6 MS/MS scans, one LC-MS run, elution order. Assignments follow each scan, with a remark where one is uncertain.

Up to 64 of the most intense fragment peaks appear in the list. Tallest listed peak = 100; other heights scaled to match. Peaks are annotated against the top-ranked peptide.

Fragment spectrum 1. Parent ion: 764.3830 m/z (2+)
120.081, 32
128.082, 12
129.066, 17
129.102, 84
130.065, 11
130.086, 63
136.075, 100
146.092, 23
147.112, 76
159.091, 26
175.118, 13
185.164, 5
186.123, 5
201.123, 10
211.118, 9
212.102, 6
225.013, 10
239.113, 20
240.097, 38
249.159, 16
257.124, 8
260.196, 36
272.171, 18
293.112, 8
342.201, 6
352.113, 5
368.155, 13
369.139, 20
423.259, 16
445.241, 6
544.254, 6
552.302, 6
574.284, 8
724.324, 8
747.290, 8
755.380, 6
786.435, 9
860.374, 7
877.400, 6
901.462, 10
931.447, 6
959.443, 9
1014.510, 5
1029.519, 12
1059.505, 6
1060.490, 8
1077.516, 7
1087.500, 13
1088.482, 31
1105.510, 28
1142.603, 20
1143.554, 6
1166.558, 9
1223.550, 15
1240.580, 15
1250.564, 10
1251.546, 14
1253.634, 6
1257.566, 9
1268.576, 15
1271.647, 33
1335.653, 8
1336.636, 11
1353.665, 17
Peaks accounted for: [(147.112, "y1"), (260.196, "y2"), (423.259, "y3"), (574.284, "y4"), (786.435, "y6"), (901.462, "y7"), (1029.519, "y8"), (1142.603, "y9"), (1271.647, "y10"), (257.124, "b2"), (1105.510, "b9"), (1268.576, "b10"), (129.102, "y1-H2O"), (130.086, "y1-NH3"), (1253.634, "y10-H2O"), (239.113, "b2-H2O"), (240.097, "b2-NH3"), (368.155, "b3-H2O"), (369.139, "b3-NH3"), (724.324, "b6-H2O"), (1087.500, "b9-H2O"), (1088.482, "b9-NH3"), (1250.564, "b10-H2O"), (1251.546, "b10-NH3"), (1077.516, "a9"), (1240.580, "a10"), (755.380, "precursor-H2O^2"), (136.075, "imm(Y)")]
Ranked matches:
- QQELQDLVEYLK + a sodium ion in place of a proton (+21.982 Da) (site open), probability 90%

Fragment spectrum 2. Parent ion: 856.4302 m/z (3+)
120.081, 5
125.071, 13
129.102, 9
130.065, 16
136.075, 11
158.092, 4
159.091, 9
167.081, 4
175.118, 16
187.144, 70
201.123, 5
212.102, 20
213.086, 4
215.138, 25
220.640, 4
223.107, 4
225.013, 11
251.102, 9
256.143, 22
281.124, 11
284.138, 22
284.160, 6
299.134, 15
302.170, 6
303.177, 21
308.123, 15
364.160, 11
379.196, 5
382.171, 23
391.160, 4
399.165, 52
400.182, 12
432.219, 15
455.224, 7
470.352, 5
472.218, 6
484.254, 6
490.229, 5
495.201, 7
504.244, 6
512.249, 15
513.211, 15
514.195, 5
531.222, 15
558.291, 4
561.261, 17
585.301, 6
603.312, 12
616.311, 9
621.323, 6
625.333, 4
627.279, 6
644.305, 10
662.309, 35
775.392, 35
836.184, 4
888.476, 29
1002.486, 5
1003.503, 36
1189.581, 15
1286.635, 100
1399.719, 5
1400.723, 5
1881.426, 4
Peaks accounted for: [(175.118, "y1"), (303.177, "y2"), (432.219, "y3"), (561.261, "y4"), (662.309, "y5"), (775.392, "y6"), (888.476, "y7"), (1003.503, "y8"), (1189.581, "y9"), (1286.635, "y10"), (1399.719, "y11"), (215.138, "b2"), (302.170, "b3"), (621.323, "b6"), (158.092, "y1-NH3"), (379.196, "y6-H2O^2"), (284.160, "b3-H2O"), (504.244, "b5-H2O"), (603.312, "b6-H2O"), (1002.486, "b10-H2O"), (187.144, "a2"), (201.123, "internal IS"), (212.102, "internal PN"), (223.107, "internal SY-CO"), (251.102, "internal SY"), (256.143, "internal PW-CO"), (281.124, "internal PNS-H2O"), (284.138, "internal PW"), (299.134, "internal PNS"), (308.123, "internal SYG"), (399.165, "internal PWD"), (400.182, "internal PNST"), (512.249, "internal IPWD"), (625.333, "internal PWDIL"), (136.075, "imm(Y)"), (159.091, "imm(W)"), (1400.723, "y11 M+1")]
Ranked matches:
- TISYGVPNSTM(ox)IPWDILTEEQR with an M+1 precursor, probability 90%
Modifications: oxidation on M11

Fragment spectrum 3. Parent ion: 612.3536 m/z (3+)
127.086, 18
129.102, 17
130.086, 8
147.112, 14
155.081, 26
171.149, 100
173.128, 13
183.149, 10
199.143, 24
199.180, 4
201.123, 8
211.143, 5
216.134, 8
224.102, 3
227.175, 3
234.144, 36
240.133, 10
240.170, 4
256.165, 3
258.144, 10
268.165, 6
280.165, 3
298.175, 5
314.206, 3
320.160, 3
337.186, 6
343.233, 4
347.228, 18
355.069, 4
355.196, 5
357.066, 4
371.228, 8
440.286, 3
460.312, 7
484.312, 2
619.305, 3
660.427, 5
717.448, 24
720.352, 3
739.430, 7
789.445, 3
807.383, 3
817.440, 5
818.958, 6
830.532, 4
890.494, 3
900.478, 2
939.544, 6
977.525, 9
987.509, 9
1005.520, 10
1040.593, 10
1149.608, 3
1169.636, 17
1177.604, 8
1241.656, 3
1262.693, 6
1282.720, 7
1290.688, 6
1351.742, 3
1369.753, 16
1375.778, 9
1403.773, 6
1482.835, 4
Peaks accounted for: [(147.112, "y1"), (234.144, "y2"), (347.228, "y3"), (460.312, "y4"), (660.427, "y6"), (717.448, "y7"), (830.532, "y8"), (1169.636, "y11"), (1282.720, "y12"), (1369.753, "y13"), (1482.835, "y14"), (818.958, "y16^2"), (199.143, "b2"), (256.165, "b3"), (817.440, "b8"), (1005.520, "b10"), (129.102, "y1-H2O"), (130.086, "y1-NH3"), (216.134, "y2-H2O"), (1351.742, "y13-H2O"), (900.478, "b9-H2O"), (987.509, "b10-H2O"), (171.149, "a2"), (789.445, "a8"), (977.525, "a10"), (127.086, "internal GP-CO"), (155.081, "internal GP"), (173.128, "internal LS-CO"), (183.149, "internal PL-CO"), (199.180, "internal LL-CO"), (201.123, "internal LS"), (211.143, "internal PL"), (227.175, "internal LL"), (240.133, "internal SIG-H2O"), (258.144, "internal SIG"), (268.165, "internal GPL"), (280.165, "internal PLS-H2O"), (298.175, "internal PLS"), (314.206, "internal LSI"), (355.196, "internal GPLS"), (371.228, "internal IGSL")]
Ranked matches:
- VVGPLSIETSIGSLLLSK + a sodium ion in place of a proton (+21.982 Da) (site open), probability 90%

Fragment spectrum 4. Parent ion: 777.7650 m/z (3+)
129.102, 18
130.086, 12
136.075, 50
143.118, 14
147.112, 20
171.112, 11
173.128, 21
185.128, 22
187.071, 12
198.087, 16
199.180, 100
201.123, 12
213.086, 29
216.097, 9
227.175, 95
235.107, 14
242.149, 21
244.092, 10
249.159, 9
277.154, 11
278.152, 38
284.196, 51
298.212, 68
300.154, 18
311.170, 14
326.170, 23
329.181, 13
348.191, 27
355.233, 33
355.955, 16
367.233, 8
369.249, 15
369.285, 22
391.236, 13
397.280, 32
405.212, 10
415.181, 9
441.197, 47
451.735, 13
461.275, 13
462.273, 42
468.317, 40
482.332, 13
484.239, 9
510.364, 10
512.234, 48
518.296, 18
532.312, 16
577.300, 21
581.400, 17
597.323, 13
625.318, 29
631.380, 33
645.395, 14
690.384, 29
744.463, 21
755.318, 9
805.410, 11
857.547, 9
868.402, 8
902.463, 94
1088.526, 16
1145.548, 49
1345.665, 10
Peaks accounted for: [(147.112, "y1"), (278.152, "y2"), (391.236, "y3"), (462.273, "y4"), (577.300, "y5"), (690.384, "y6"), (805.410, "y7"), (902.463, "y8"), (451.735, "y8^2"), (1088.526, "y10"), (1145.548, "y11"), (1345.665, "y13"), (227.175, "b2"), (298.212, "b3"), (397.280, "b4"), (510.364, "b5"), (581.400, "b6"), (744.463, "b7"), (857.547, "b8"), (129.102, "y1-H2O"), (130.086, "y1-NH3"), (199.180, "a2"), (369.285, "a4"), (143.118, "internal AV-CO"), (171.112, "internal AV"), (173.128, "internal SL-CO"), (185.128, "internal LA"), (187.071, "internal GE"), (198.087, "internal QS-H2O"), (201.123, "internal SL"), (213.086, "internal PD"), (216.097, "internal QS"), (235.107, "internal AY"), (242.149, "internal LQ"), (244.092, "internal GGE"), (249.159, "internal YL-CO"), (277.154, "internal YL"), (284.196, "internal LAV"), (300.154, "internal LDA"), (311.170, "internal LQS-H2O"), (326.170, "internal PDL"), (329.181, "internal LQS"), (348.191, "internal LAY"), (355.233, "internal AVLA"), (405.212, "internal YLQ"), (415.181, "internal DLDA"), (441.197, "internal PDLD"), (461.275, "internal LAYL"), (512.234, "internal PDLDA"), (625.318, "internal PDLDAI"), (136.075, "imm(Y)")]
Ranked matches:
- ILAVLAYLQSLGGEPDLDAIMK with an M+1 precursor, probability 90%
Modifications: none

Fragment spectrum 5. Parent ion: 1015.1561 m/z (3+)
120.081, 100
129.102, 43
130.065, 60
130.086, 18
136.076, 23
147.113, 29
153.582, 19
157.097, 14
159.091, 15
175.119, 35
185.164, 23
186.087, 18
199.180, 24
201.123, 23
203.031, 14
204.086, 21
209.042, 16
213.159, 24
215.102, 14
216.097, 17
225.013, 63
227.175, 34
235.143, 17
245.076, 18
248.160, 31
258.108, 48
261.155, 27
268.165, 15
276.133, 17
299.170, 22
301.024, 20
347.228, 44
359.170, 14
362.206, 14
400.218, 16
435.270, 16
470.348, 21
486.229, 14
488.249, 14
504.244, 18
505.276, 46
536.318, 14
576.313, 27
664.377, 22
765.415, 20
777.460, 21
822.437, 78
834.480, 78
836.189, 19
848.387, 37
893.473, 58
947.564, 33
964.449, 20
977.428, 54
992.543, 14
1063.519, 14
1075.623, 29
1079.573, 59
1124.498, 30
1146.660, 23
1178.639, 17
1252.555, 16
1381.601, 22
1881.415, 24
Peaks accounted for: [(147.113, "y1"), (261.155, "y2"), (505.276, "y4"), (576.313, "y5"), (964.449, "y8"), (1063.519, "y9"), (213.159, "b2"), (129.102, "y1-H2O"), (130.086, "y1-NH3"), (488.249, "y4-NH3"), (185.164, "a2"), (299.170, "internal GQL"), (359.170, "internal PFN"), (362.206, "internal VYV"), (120.081, "imm(F)"), (136.076, "imm(Y)"), (159.091, "imm(W)")]
Ranked matches:
- IVYVESPYMN(deam)WGVGQLAAVSWDAPFNK with an M+1 precursor, probability 60%
- IVYVESPYMNWGVGQ(deam)LAAVSWDAPFNK with an M+1 precursor, probability 15%
- IVYVESPYMNWGVGQLAAVSWDAPFNK with an M+2 precursor, probability 10%

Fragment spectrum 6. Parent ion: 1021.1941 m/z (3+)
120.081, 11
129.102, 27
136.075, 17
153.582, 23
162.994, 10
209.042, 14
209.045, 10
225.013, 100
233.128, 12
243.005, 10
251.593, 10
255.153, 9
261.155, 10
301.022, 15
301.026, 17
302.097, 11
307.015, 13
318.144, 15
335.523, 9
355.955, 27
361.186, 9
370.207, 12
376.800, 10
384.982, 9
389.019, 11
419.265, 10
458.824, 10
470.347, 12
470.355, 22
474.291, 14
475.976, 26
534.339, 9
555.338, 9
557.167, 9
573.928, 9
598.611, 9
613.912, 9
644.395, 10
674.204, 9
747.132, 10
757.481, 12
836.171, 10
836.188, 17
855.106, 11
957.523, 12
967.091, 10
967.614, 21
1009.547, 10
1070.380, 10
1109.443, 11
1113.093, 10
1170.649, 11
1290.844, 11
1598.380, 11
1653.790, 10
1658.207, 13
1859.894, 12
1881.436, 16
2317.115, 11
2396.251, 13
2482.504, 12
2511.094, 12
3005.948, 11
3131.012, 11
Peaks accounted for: [(474.291, "y4"), (644.395, "y6"), (757.481, "y7"), (967.614, "y9"), (361.186, "b3"), (129.102, "y1-H2O"), (120.081, "imm(F)"), (136.075, "imm(Y)")]
Ranked matches:
- VFNISALEAGEDPYGVESNTPIIGLDLVK with an M+1 precursor, probability 55%
- VFNISALEAGEDPYGVESN(deam)TPIIGLDLVK, probability 5%

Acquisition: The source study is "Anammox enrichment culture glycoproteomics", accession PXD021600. Species listed for the study: Candidatus Kuenenia stuttgartensis and Candidatus Brocadia sapporoensis. Sample details: material: enrichment culture biomass. The proteins underwent trypsin digestion. Which instrument and fragmentation? Q Exactive and HCD.